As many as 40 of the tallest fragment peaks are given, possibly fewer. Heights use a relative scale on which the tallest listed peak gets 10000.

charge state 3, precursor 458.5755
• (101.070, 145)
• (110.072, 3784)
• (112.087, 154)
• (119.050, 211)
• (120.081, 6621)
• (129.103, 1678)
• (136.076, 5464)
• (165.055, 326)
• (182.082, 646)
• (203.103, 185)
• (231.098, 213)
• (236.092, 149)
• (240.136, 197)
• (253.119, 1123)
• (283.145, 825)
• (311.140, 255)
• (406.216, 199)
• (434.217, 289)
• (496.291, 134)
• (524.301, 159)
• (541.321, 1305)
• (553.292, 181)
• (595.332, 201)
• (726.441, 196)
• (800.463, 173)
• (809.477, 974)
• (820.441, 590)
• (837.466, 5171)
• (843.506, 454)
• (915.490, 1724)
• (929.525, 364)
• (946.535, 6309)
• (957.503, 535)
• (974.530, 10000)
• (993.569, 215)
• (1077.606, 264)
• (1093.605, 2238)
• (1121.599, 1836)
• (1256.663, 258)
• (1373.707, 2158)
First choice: RLRDAPQHFYA
How sure: 90%
Calculated monoisotopic mass: 1372.7000 Da | Precursor mass error: +3.4 ppm | Explained intensity: 86% | Bonds covered: 4 of 10 | Source protein: GPI ethanolamine phosphate transferase 3, catalytic subunit (PIGO, Q8TEQ8) | Residues: 997-1007 | Species: Homo sapiens
Ions assigned:
| m/z | ion |
|---|---|
| 101.070 | imm. Q |
| 110.072 | imm. H |
| 112.087 | imm. R-NH3 |
| 120.081 | imm. F |
| 136.076 | imm. Y |
| 253.119 | y2 |
| 283.145 | int FY-CO |
| 311.140 | int FY |
| 434.217 | int APQH |
| 541.321 | b4 |
| 595.332 | b5-NH3 |
| 809.477 | a7 |
| 820.441 | b7-NH3 |
| 837.466 | b7 |
| 946.535 | a8 |
| 957.503 | b8-NH3 |
| 974.530 | b8 |
| 1093.605 | a9 |
| 1121.599 | b9 |
| 1373.707 | precursor |

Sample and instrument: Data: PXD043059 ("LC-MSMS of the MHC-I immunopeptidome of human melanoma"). The sample comes from Homo sapiens. The sample: extract: MHC class I immunoprecipitated peptides. The peptides were measured without protease digestion. MS instrument: orbitrap.